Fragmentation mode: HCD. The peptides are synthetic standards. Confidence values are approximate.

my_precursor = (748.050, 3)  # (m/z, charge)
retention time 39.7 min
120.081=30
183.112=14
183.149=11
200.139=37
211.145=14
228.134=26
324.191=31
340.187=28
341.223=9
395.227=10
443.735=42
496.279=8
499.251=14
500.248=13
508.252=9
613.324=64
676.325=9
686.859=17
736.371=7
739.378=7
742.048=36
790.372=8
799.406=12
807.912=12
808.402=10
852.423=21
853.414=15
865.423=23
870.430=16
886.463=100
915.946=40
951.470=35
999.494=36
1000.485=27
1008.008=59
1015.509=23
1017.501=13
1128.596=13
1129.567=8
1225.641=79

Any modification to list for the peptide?
None.

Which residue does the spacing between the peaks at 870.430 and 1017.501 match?
The interval measures 147.071 and matches phenylalanine (F), residue mass 147.068.

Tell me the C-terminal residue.
Arginine (R).

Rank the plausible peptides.
QVLATDQNFPLEPIEDEKR
How sure: secure, 99%

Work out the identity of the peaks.
y5 676.325
y7 886.463
y7++ 443.735
y8 1015.509
y8++ 508.252
y9 1128.596
y10 1225.641
y10++ 613.324
y11++ 686.859
y13++ 807.912
y14++ 865.423
y15++ 915.946
y16++ 951.470
y17++ 1008.008
b2 228.134
b8 870.430
b9 1017.501
y8-H2O++ 499.251
b3-NH3 324.191
b4-NH3 395.227
b5-NH3 496.279
b8-H2O 852.423
b9-H2O 999.494
a2 200.139
p-H2O+++ 742.048
int PL-CO 183.149
int PL 211.145
int PLE 340.187
imm. F 120.081

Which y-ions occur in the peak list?
y5, y7, y8, y9, y10, y11, y13, y14, y15, y16 and y17.

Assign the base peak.
The peak at m/z 886.463 is assigned to y7, which represents the last 7 residues (PIEDEKR), charge 1+.

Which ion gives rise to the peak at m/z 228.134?
That's b2 at m/z 228.134, in other words the first 2 residues (QV), charge 1+.

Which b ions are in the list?
b2, b8 and b9.